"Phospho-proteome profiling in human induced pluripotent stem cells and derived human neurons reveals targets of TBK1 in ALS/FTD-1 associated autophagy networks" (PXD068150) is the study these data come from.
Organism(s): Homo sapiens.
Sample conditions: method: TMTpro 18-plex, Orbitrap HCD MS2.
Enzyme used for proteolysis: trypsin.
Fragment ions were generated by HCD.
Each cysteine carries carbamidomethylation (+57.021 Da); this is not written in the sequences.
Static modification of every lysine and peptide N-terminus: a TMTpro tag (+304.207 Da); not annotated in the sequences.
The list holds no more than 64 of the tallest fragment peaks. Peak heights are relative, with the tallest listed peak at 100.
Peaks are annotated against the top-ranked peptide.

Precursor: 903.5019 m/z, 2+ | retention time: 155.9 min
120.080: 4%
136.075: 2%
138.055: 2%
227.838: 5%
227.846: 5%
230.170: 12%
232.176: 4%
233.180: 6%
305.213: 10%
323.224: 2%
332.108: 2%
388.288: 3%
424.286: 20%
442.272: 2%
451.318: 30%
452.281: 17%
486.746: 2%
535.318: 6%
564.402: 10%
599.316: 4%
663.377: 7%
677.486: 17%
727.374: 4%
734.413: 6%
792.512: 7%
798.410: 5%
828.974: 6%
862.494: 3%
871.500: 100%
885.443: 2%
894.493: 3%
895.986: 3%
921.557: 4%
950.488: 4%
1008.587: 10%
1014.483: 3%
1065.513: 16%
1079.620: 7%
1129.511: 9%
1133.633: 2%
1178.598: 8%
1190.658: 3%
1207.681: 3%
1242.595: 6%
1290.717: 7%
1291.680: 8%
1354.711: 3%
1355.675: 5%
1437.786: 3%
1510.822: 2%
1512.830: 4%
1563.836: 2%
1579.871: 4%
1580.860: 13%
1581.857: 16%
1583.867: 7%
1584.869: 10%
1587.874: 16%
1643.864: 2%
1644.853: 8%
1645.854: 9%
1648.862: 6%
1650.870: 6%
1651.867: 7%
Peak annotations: 871.500 [p-CH4SO++] | 451.318 [y1] | 424.286 [a1] | 452.281 [b1] | 677.486 [y3] | 1065.513 [b7-CH4SO] | 1008.587 [y6] | 305.213 [intact tag] | 564.402 [y2] | 1129.511 [b7] | 1291.680 [b9-CH4SO] | 1178.598 [b8-CH4SO] | 1079.620 [y7] | 663.377 [b3-CH4SO] | 792.512 [y4] | 1290.717 [y9-CH4SO] | 734.413 [b4-CH4SO] | 1242.595 [b8] | 535.318 [b2-CH4SO] | 798.410 [b4] | 1355.675 [b9] | 921.557 [y5] | 727.374 [b3] | 950.488 [b6-CH4SO] | 599.316 [b2] | 120.080 [immonium F] | 1207.681 [y8] | 894.493 [p-H2O++] | 1190.658 [y8-NH3] | 1354.711 [y9] | 1014.483 [b6] | 332.108 [int SED] | 885.443 [b5]
Proposed peptide: FM(+15.99)QASEDLLK (99%)
Modifications: oxidation on M2 | Calculated monoisotopic mass: 1804.9890 Da | Explained intensity: 67% | Cleavages seen: 9 of 9 | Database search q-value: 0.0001 | Observed mass: 1804.989 Da | Order not shown by the fragments: none